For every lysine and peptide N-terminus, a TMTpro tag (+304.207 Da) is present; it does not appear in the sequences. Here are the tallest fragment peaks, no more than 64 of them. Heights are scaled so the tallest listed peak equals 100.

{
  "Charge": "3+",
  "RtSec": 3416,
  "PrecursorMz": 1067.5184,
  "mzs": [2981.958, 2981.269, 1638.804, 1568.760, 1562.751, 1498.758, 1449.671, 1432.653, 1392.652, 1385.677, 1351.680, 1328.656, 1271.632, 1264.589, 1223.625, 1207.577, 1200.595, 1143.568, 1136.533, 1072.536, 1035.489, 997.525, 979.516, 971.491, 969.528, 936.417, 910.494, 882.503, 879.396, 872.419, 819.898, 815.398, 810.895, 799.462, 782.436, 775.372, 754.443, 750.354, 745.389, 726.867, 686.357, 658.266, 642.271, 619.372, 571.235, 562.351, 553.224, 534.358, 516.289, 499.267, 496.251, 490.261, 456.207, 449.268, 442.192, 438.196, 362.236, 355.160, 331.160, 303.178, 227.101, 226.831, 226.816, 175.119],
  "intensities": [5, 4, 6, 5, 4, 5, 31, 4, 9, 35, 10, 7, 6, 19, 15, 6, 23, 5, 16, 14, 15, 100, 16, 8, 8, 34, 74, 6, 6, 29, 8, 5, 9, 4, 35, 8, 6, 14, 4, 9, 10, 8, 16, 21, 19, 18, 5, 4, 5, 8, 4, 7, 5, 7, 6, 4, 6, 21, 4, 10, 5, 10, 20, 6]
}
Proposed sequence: GSLGYQSPEQTDAIGGAGATVGESM[Oxidation]NVQR
Assignment confidence: high, 99%
Modifications: oxidation on M25; Calculated monoisotopic mass: 3199.5376 Da; Intensity explained: 86%; Observed mass: 3199.533 Da; Residues whose order the peaks leave open: P8-E9, T11-A13, G16-A17, S24-M25, N26-V27
Assigned peaks: 175.119 -> y1, 303.178 -> y2, 516.289 -> y4, 750.354 -> y6, 879.396 -> y7, 936.417 -> y8, 1035.489 -> y9, 1136.533 -> y10, 1207.577 -> y11, 1264.589 -> y12, 1392.652 -> y14, 1449.671 -> y15, 1562.751 -> y16, 362.236 -> b1, 449.268 -> b2, 562.351 -> b3, 619.372 -> b4, 782.436 -> b5, 910.494 -> b6, 997.525 -> b7, 1223.625 -> b9, 1351.680 -> b10, 1638.804 -> b13, 499.267 -> y4-NH3, 686.357 -> y6-CH4SO, 815.398 -> y7-CH4SO, 872.419 -> y8-CH4SO, 971.491 -> y9-CH4SO, 1072.536 -> y10-CH4SO, 1143.568 -> y11-CH4SO, 1200.595 -> y12-CH4SO, 1271.632 -> y13-CH4SO, 1328.656 -> y14-CH4SO, 1385.677 -> y15-CH4SO, 1432.653 -> y15-NH3, 1498.758 -> y16-CH4SO, 979.516 -> b7-H2O, 534.358 -> a3, 754.443 -> a5, 882.503 -> a6, 969.528 -> a7, 227.101 -> internal-PE, 355.160 -> internal-PEQ, 442.192 -> internal-QSPE, 456.207 -> internal-PEQT, 571.235 -> internal-PEQTD, 642.271 -> internal-PEQTDA

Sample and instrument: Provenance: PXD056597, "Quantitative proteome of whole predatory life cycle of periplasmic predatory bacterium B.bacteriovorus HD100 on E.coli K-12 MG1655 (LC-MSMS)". The sample derives from Bdellovibrio bacteriovorus HD100. Conditions of this sample: strain: HD100 and K-12 MG1655; material: cell pellet; genotype: wild type; medium: Ca/HEPES buffer. Protease used: trypsin. What were the spectra measured on? Orbitrap Fusion Lumos.